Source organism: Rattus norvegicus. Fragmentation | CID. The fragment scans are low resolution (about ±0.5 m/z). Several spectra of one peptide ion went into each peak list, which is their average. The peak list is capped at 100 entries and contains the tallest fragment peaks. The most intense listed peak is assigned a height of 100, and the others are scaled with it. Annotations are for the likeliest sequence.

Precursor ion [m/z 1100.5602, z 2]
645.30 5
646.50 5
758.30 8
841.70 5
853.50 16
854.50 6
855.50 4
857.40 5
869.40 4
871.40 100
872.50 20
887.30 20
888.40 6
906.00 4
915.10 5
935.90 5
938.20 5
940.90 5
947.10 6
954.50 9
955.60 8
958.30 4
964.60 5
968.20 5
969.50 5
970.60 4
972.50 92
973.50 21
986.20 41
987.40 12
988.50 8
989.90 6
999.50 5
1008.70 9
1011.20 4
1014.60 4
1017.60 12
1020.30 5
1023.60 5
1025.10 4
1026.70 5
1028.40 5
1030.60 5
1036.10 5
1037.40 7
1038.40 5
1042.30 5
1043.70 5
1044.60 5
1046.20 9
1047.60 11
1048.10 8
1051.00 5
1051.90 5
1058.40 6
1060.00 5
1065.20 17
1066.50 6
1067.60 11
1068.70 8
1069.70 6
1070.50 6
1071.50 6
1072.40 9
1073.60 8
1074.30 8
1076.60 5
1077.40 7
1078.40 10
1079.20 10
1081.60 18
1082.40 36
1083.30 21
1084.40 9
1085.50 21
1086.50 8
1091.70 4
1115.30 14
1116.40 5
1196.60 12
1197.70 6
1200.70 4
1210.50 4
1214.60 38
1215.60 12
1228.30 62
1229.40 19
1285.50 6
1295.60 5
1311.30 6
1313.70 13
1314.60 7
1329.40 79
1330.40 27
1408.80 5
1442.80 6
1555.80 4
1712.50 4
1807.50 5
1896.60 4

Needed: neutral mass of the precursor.
2199.106 Da, the result of (m/z minus 1.00728) times 2.

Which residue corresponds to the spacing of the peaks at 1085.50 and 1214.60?
The two peaks differ by 129.10; this matches glutamate (E), residue mass 129.04.

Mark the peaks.
y8 = 871.40; y9 +T = 972.50; y10 +L = 1085.50; y11 +E = 1214.60; y12 +V = 1313.70; y13 +E = 1442.80; y14 +L = 1555.80; b6 = 645.30; b7 +L = 758.30; b8 +E = 887.30; b9 +V = 986.20; b10 +E = 1115.30; b11 +L = 1228.30; b12 +T = 1329.40; y8-H2O = 853.50; y9-H2O = 954.50; y10-H2O = 1067.60; y11-H2O = 1196.60; y12-H2O = 1295.60; b8-H2O = 869.40; b9-NH3 = 969.50; b11-H2O = 1210.50; a9 = 958.30; y8-H2O+i = 854.50; y8+i = 872.50; b8+i = 888.40; y9+i = 973.50; y10-H2O+i = 1068.70; y10+i = 1086.50; b10+i = 1116.40; y11-H2O+i = 1197.70; y11+i = 1215.60; b11+i = 1229.40; y12+i = 1314.60; b12+i = 1330.40

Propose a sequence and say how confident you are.
  Q[Gln->pyro-Glu]FLSGELEVELTPQGTLAER	99%

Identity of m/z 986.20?
Assignment for m/z 986.20: b9, i.e. the first 9 residues (QFLSGELEV), charge 1+.